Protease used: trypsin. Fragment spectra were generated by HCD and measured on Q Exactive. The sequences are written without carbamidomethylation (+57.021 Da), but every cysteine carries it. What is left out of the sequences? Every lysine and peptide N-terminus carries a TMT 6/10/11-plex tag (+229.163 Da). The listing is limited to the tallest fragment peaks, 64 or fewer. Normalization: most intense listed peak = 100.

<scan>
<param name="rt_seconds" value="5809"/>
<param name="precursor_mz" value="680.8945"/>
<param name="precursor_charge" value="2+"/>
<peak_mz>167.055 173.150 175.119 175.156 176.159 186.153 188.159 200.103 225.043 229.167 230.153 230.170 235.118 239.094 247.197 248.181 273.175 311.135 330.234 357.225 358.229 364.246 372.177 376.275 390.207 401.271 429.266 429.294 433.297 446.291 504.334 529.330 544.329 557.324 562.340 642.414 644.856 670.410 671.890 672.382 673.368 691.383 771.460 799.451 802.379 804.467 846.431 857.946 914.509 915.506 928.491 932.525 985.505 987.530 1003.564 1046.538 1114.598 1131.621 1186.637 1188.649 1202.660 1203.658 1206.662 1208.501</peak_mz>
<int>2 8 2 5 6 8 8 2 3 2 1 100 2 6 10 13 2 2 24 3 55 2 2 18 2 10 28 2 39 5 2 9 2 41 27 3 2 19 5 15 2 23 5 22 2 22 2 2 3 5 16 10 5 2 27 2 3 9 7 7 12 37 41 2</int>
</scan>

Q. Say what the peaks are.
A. 200.103 int(AQ), 230.170 whole tag, 330.234 a1, 358.229 b1, 372.177 int(LEE), 376.275 y1, 401.271 a2, 429.266 b2, 433.297 y2, 529.330 a3, 544.329 y3-H2O, 557.324 b3, 562.340 y3, 642.414 a4, 670.410 b4, 671.890 p-H2O^2, 672.382 p-NH3^2, 673.368 y4-H2O, 691.383 y4, 771.460 a5, 799.451 b5, 804.467 y5, 914.509 y6-H2O, 915.506 y6-NH3, 928.491 b6, 932.525 y6, 1003.564 y7

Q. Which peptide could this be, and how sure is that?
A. QAQLEEGK
Confidence in the match: confident, 99%

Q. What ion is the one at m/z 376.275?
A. That's y1 at m/z 376.275, in other words the last residue (K), charge 1+.